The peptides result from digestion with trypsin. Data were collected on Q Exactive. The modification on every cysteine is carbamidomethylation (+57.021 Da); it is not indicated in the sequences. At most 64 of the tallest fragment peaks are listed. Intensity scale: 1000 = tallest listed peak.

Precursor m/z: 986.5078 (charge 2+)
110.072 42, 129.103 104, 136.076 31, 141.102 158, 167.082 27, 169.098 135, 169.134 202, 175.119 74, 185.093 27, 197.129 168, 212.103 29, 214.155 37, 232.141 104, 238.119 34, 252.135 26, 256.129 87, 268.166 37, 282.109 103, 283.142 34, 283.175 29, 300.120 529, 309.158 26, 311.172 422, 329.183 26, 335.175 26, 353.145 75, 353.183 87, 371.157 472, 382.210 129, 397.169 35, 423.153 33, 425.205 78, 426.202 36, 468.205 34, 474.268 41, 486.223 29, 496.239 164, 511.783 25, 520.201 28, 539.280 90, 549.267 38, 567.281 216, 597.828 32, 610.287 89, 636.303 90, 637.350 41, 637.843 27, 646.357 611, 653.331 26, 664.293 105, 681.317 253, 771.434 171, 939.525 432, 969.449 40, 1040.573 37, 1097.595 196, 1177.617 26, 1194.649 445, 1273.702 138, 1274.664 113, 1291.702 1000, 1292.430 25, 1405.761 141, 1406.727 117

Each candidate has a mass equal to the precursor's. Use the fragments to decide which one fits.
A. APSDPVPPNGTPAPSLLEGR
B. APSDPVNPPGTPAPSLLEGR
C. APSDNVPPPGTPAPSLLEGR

Answer: B (APSDPVNPPGTPAPSLLEGR).

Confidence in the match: secure, 99%
Peak annotations: {"a(2)": 141.102, "PS-H2O internal": 167.082, "b(2)": 169.098, "PV-CO internal": 169.134, "y(1)": 175.119, "PS internal": 185.093, "PV internal": 197.129, "NP internal": 212.103, "y(2)": 232.141, "b(3)-H2O": 238.119, "PPG internal": 252.135, "b(3)": 256.129, "PSD-H2O internal": 282.109, "PSD internal": 300.120, "NPP internal": 309.158, "PVN internal": 311.172, "b(4)-H2O": 353.145, "PPGT internal": 353.183, "b(4)": 371.157, "PSDP internal": 397.169, "DPVN internal": 426.202, "b(5)": 468.205, "y(4)": 474.268, "PSDPV internal": 496.239, "y(10)-H2O++": 511.783, "a(6)": 539.280, "b(6)-H2O": 549.267, "b(6)": 567.281, "y(12)++": 597.828, "PSDPVN internal": 610.287, "y(13)-H2O++": 637.350, "y(13)-NH3++": 637.843, "y(13)++": 646.357, "b(7)-NH3": 664.293, "b(7)": 681.317, "y(7)": 771.434, "y(9)": 939.525, "y(10)": 1040.573, "y(11)": 1097.595, "y(12)-NH3": 1177.617, "y(12)": 1194.649, "y(13)-H2O": 1273.702, "y(13)-NH3": 1274.664, "y(13)": 1291.702}